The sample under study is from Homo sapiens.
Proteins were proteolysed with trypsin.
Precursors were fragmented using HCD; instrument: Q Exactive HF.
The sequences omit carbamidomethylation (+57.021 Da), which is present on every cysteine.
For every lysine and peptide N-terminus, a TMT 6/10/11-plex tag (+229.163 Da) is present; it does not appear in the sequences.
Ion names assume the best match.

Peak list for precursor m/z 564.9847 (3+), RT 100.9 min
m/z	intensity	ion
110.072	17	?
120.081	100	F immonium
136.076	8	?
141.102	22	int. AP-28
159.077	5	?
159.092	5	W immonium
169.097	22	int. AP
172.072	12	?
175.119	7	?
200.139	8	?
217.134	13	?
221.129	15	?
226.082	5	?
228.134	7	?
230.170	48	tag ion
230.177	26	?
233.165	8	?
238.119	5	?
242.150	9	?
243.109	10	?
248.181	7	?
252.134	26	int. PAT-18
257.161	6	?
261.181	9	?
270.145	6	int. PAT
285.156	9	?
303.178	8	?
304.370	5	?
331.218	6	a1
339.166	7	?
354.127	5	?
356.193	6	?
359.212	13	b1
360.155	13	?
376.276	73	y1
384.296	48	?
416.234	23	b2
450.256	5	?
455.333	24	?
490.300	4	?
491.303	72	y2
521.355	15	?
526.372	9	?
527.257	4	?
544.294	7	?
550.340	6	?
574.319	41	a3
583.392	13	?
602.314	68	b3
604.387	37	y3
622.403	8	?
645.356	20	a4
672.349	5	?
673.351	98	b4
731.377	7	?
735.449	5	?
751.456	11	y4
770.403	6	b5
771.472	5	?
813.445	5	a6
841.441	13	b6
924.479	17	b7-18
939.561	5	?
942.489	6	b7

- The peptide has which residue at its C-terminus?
  K, lysine.

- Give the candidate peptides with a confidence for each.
  EGWAPATFIDK [99%]

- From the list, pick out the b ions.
  b1, b2, b3, b4, b5, b6 and b7.

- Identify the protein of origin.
  SH3 and PX domain-containing protein 2B (SH3PXD2B, A1X283), residues 414 to 424.